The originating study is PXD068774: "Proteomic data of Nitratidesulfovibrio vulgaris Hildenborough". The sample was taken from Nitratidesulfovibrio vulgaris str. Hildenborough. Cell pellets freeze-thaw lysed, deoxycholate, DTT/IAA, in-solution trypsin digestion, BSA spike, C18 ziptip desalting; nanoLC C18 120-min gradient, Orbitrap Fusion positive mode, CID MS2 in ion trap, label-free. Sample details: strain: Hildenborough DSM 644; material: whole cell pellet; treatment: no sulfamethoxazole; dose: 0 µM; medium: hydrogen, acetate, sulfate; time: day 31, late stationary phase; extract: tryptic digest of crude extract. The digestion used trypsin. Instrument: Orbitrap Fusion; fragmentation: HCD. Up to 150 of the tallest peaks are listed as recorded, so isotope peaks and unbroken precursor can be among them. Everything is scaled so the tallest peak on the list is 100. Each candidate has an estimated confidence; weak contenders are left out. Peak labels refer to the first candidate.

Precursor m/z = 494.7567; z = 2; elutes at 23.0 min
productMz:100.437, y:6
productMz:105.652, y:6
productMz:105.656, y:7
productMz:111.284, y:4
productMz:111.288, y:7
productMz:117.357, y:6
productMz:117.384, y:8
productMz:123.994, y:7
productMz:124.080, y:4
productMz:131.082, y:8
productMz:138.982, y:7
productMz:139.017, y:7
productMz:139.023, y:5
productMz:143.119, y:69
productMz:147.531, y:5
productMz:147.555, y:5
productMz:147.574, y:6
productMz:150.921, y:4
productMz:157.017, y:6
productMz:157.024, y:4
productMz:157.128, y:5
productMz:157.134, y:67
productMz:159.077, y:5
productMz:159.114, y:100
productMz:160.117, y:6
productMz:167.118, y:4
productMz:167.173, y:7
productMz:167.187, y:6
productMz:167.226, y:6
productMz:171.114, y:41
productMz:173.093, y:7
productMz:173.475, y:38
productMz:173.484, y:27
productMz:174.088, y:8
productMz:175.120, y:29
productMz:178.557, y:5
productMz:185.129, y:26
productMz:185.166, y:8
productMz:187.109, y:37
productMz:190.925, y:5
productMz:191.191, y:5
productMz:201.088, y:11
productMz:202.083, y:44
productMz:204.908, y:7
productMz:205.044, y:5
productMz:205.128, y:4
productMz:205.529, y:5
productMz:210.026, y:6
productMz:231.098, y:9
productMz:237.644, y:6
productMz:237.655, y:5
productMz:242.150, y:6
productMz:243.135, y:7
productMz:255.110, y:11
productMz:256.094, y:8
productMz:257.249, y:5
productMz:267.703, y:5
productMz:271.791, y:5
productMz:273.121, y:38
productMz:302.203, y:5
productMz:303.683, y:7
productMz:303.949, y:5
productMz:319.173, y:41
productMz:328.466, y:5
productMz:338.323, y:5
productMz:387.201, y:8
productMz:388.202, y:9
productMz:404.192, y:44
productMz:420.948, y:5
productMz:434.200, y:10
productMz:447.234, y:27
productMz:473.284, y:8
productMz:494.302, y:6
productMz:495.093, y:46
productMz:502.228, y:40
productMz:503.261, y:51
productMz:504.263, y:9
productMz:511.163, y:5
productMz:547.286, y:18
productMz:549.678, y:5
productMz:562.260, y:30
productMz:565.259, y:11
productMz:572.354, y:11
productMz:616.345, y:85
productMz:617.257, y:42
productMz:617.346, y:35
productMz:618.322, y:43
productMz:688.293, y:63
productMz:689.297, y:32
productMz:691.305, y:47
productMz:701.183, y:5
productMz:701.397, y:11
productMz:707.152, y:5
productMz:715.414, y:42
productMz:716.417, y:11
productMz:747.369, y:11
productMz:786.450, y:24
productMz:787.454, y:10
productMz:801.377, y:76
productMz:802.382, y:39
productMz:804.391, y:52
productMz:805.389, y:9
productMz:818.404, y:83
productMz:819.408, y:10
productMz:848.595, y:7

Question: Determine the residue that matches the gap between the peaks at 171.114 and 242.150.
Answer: Difference 71.036, in line with alanine (A) (residue mass 71.037).

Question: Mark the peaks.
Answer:
| m/z | ion |
|---|---|
| 175.120 | y1 +R |
| 319.173 | y3 +SG |
| 434.200 | y4 +D |
| 547.286 | y5 +L |
| 618.322 | y6 +A |
| 747.369 | y7 +E |
| 818.404 | y8 +A |
| 171.114 | b2 +AV |
| 242.150 | b3 +A |
| 801.377 | y8-NH3 |
| 143.119 | a2 |
| 802.382 | y8-NH3 M+1 |
| 819.408 | y8 M+1 |

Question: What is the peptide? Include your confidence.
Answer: AVAEALDSGR (prob. 0.99)
Probable second peptide in the scan: NSAVIVGGDR (2+), giving b2 202.083, b3 273.121, y4 404.192, y5 503.261, y6 616.345, y7 715.414, y8 786.450